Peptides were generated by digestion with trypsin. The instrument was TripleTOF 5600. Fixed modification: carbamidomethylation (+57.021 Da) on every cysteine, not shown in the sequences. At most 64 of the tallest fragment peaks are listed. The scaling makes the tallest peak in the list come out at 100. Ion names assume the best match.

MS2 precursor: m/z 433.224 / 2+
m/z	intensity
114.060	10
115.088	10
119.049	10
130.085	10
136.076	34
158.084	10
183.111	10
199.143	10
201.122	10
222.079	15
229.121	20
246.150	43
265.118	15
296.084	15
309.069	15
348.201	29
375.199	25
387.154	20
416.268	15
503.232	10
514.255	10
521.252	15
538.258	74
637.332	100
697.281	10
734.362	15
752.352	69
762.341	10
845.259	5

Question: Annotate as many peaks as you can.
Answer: {"imm Y": 136.076, "a2": 201.122, "b2": 229.121, "y3": 375.199, "y4": 538.258, "y5": 637.332, "y6": 752.352}

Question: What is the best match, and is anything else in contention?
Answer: LDVYEAR
Estimated probability: 0.98
Other candidates: none in contention

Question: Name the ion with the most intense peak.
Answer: Ion y5 is the peak at m/z 637.332: the last 5 residues (VYEAR), charge 1+.

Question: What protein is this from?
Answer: Glutathione S-transferase F2 (GSTF2, P46422), residues 148 to 154; it is shared, with other genes numbering 13.